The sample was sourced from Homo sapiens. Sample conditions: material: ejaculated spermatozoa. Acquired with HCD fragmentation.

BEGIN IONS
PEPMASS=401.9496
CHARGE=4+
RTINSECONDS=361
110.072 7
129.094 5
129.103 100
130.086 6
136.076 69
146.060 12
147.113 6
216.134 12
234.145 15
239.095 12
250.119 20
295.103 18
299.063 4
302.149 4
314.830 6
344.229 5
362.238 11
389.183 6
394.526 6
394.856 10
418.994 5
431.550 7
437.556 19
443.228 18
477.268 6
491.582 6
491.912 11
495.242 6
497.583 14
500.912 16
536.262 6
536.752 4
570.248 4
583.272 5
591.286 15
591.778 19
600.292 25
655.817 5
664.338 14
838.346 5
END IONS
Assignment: NYKQEGRDHDKSK
Conf.: 99%
Molecular formula: C66H105N23O24
Intensity explained: 70%
Cleavages seen: 10 of 12
Protein match: Semenogelin-2 (SEMG2, Q02383)
Measured neutral mass: 1603.769 Da
Order not shown by the fragments: R7-H9
Matched peaks:
m/z 110.072: Imm-H
m/z 129.103: y(1)-H2O
m/z 130.086: y(1)-NH3
m/z 136.076: Imm-Y
m/z 147.113: y(1)
m/z 216.134: y(2)-H2O
m/z 234.145: y(2)
m/z 250.119: a(2)
m/z 314.830: y(8)+++
m/z 344.229: y(3)-H2O
m/z 362.238: y(3)
m/z 389.183: b(3)-NH3
m/z 443.228: y(7)++
m/z 477.268: y(4)
m/z 497.583: y(12)+++
m/z 536.262: y(9)++
m/z 591.286: y(10)-H2O++
m/z 591.778: y(10)-NH3++
m/z 600.292: y(10)++
m/z 664.338: y(11)++